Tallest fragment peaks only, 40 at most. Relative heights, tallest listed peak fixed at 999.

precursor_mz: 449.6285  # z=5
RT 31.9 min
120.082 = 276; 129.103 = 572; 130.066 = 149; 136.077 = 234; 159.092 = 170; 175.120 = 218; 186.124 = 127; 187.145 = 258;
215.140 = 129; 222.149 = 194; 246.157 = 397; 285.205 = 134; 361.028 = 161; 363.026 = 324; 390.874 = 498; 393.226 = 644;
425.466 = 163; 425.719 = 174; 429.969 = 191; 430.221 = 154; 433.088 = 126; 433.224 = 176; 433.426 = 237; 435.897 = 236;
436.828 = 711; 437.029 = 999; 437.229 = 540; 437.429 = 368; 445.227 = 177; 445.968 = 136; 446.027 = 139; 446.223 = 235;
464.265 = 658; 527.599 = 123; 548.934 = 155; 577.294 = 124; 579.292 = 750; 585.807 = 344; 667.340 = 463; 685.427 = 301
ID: RKWEEGRIDYM(ox)GKDAFAR
How sure: 99%
PTMs: oxidation on M11; Error: +6.9 ppm; Intensity explained: 69%; Protein: Glycogenin-2 (GYG2, O15488); Protein positions: 474-491; Species: Homo sapiens; Observed mass: 2243.106 Da; Order taken from the database: R1-K2, W3-E4, E5-D9, M11-K13
Matched peaks: 120.082 [F immonium]; 136.077 [Y immonium]; 159.092 [W immonium]; 175.120 [y1]; 186.124 [internal GK]; 246.157 [y2]; 285.205 [b2]; 390.874 [b9+++]; 393.226 [y3]; 436.828 [prec-CH4SO^5]; 437.029 [prec-CH4SO^5 iso1]; 437.229 [prec-CH4SO^5 iso2]; 437.429 [prec-CH4SO^5 iso3]; 445.227 [b10+++]; 446.027 [prec-H2O^5]; 446.223 [prec-NH3^5]; 464.265 [y4]; 548.934 [y14+++]; 577.294 [b9-NH3++]; 579.292 [y5]; 585.807 [b9++]; 667.340 [b10++]

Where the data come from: The sample originates from Homo sapiens. Digestion was done with trypsin. Fragmented by HCD.